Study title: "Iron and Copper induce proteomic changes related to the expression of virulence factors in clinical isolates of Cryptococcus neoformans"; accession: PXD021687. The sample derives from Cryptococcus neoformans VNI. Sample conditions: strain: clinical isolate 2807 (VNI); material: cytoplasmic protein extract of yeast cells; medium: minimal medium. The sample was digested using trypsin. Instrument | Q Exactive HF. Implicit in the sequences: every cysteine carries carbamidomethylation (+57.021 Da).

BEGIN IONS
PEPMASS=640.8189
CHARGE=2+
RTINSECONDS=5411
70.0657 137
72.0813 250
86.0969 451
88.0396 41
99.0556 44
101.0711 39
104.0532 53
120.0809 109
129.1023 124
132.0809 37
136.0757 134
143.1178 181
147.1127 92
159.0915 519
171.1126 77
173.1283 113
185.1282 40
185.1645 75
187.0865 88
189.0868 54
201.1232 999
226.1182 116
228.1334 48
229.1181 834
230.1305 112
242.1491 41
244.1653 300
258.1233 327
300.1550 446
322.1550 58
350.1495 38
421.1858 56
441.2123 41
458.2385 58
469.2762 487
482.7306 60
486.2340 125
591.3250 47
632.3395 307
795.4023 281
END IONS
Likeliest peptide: DIAWYYPQPK - 0.99
Modifications: none | Elemental formula: C63H85N13O16 | Calculated mass: 1279.6237 Da | Cleavages seen: 7 of 9 | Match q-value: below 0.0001 | Protein: DUF427 domain-containing protein (CNAG_00711, J9VHI2) | Location: 73-82 | Species: Cryptococcus neoformans | Neutral mass: 1279.623 Da | Order not fixed by the main ion series: D1-I2, P7-Q8
Peak identities: y1 at 147.1127, y2 at 244.1653, y4 at 469.2762, y5 at 632.3395, y6 at 795.4023, b2 at 229.1181, b3 at 300.1550, b4 at 486.2340, y1-H2O at 129.1023, y7-NH3++ at 482.7306, a1 at 88.0396, a2 at 201.1232, a4 at 458.2385, internal-IA at 185.1282, internal-PQ at 226.1182, internal-AW-CO at 230.1305, internal-AW at 258.1233, internal-WY-CO at 322.1550, internal-WY at 350.1495, internal-AWY at 421.1858, immonium P at 70.0657, immonium L/I at 86.0969, immonium Q at 101.0711, immonium Y at 136.0757, immonium W at 159.0915